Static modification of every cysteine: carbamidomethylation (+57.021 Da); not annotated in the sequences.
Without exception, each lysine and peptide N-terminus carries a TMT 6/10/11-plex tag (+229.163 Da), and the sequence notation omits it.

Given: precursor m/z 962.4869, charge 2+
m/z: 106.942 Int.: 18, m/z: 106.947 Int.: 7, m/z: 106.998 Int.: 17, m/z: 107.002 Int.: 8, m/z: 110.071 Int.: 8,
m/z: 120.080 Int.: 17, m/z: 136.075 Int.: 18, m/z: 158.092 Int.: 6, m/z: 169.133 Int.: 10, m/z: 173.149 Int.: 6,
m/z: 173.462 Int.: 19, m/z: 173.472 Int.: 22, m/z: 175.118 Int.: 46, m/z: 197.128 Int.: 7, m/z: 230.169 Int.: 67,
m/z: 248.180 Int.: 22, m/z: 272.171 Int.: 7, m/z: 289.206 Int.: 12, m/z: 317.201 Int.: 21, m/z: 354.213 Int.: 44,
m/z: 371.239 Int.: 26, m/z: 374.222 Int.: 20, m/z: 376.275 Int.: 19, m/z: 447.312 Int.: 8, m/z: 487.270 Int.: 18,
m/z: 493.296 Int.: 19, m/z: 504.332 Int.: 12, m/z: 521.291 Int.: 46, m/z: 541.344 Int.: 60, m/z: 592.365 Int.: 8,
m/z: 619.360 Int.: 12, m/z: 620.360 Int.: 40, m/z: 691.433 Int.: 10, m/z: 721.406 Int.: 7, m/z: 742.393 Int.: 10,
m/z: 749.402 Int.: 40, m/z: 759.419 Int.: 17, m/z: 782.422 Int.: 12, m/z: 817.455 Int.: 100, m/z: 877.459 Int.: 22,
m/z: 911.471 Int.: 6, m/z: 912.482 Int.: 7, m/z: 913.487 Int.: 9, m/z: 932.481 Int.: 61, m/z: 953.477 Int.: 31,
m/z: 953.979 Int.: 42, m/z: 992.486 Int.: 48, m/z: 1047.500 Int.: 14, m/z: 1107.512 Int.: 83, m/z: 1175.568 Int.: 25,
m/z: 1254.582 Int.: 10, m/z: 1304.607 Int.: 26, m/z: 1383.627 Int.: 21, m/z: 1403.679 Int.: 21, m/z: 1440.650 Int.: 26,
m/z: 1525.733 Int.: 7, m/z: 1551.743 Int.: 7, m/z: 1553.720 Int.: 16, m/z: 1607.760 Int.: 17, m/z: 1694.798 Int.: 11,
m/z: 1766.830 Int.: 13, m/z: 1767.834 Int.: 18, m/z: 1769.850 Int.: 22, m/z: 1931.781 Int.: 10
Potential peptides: {"SGFVEQDDFEGLPVR": 0.99}
Mods: only the fixed ones | Precursor error: +0.8 ppm | Matched intensity: 74% | Backbone bonds with an ion: 13 of 14 | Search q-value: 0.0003 | Source protein: LYR family protein (CTHT_0012300, G0S145) | Location: 18-32 | Taxon: Chaetomium thermophilum | Order taken from the database: P13-V14
Annotated peaks:
120.080 immonium F
158.092 y1-NH3
169.133 int. PV-CO
175.118 y1
197.128 int. PV
230.169 whole tag
289.206 a1
317.201 b1
354.213 y3-NH3
371.239 y3
374.222 b2
493.296 a3
521.291 b3
541.344 y5
592.365 a4
620.360 b4
721.406 a5
749.402 b5
817.455 y7
877.459 b6
932.481 y8
953.477 precursor-H2O^2
953.979 precursor-NH3^2
992.486 b7
1047.500 y9
1107.512 b8
1175.568 y10
1254.582 b9
1304.607 y11
1383.627 b10
1403.679 y12
1440.650 b11
1525.733 a12
1553.720 b12
1607.760 y14

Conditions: Organism: Thermochaetoides thermophila. The sample: strain: CGMCC 3.17990; material: mycelium; medium: CCM medium; time: 3 days growth; temperature: 30, 50 and 55 °C mixed in one TMT set; fraction: 6. The proteins underwent trypsin digestion. The peptide ions were fragmented by HCD; the mass spectrometer was Q Exactive Plus.